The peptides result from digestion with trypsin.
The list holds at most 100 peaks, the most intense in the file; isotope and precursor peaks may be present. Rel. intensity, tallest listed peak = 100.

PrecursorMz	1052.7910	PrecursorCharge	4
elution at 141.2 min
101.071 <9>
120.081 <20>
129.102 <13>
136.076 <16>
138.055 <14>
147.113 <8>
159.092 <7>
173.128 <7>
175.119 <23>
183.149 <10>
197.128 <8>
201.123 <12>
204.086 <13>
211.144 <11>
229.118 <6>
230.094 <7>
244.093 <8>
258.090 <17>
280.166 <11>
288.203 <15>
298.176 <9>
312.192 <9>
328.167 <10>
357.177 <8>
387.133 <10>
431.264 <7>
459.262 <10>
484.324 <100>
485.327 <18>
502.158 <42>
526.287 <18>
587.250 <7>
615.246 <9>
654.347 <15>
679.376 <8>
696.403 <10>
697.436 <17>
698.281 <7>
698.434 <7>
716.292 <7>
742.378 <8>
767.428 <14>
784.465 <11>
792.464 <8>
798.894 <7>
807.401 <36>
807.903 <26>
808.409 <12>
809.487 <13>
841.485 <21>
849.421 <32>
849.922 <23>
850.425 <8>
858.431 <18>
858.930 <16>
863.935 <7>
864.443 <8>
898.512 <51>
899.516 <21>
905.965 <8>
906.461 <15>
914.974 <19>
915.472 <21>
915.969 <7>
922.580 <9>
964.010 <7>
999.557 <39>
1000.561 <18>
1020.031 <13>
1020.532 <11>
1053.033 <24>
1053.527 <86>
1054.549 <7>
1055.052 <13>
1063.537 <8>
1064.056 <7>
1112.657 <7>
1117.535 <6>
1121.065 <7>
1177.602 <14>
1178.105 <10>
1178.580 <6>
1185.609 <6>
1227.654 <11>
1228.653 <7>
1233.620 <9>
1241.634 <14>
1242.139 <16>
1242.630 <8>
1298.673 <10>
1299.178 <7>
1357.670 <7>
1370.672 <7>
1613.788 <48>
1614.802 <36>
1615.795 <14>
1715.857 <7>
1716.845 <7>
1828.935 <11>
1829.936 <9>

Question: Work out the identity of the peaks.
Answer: 484.324 [y4], 898.512 [y10], 1613.788 [y16], 502.158 [int PC[+57.0215]ED], 999.557 [y11], 1614.802 [y16 M+1], 807.401 [y16++], 849.421 [b15-H2O++], 807.903 [y16++ M+1], 175.119 [y1], 849.922 [b15-H2O++ M+1], 841.485 [y9], 915.472 [b16++ M+1], 899.516 [y10 M+1], 120.081 [immonium F], 914.974 [b16++], 858.431 [b15++], 1000.561 [y11 M+1], 485.327 [y4 M+1], 526.287 [int PLSLD], 258.090 [int PC[+57.0215]], 697.436 [y7], 136.076 [immonium Y], 1242.139 [b22++ M+1], 858.930 [b15++ M+1], 654.347 [int PLSLDQ], 906.461 [b16-NH3++], 288.203 [y2], 767.428 [y8-NH3], 1241.634 [b22++], 1177.602 [b21++], 1615.795 [y16 M+2], 1055.052 [b19-NH3++], 1020.031 [b18++], 808.409 [y16++ M+2], 201.123 [int LS], 1828.935 [b16], 1227.654 [y13], 280.166 [int PLS-H2O], 784.465 [y8], 211.144 [b2], 1020.532 [b18++ M+1], 183.149 [a2], 387.133 [int PC[+57.0215]E], 459.262 [b4], 1178.105 [b21++ M+1], 312.192 [b3], 298.176 [int PLS], 615.246 [int PC[+57.0215]EDL], 101.071 [immonium Q], 1829.936 [b16 M+1], 850.425 [b15-H2O++ M+2], 1242.630 [b22++ M+2], 1063.537 [b19++], 244.093 [int DQ], 905.965 [b16-H2O++], 357.177 [int LDQ], 742.378 [b13++], 197.128 [int VP], 864.443 [y17++ M+1], 230.094 [int PC[+57.0215]-CO], 915.969 [b16++ M+2], 1054.549 [b19-H2O++], 716.292 [int PC[+57.0215]EDLT], 1112.657 [y12], 1715.857 [b15], 698.434 [y7 M+1], 798.894 [b14-H2O++], 863.935 [y17++], 431.264 [a4], 1228.653 [y13 M+1], 173.128 [int LS-CO], 229.118 [int LD]

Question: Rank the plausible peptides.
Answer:
1. IPTFPQLLTDGHYMTLPLSLDQLPC[+57.0215]EDLTGGSGGVPVLR (0.99)

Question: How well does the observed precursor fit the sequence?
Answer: The m/z should be 1052.7906 in theory, so the error is +0.4 ppm.

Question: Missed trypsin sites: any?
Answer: Missed cleavages: none.

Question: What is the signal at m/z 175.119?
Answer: m/z 175.119 = y1; the last residue (R), charge 1+.

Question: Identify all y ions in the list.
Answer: y1, y2, y4, y7, y8, y9, y10, y11, y12, y13, y16 and y17.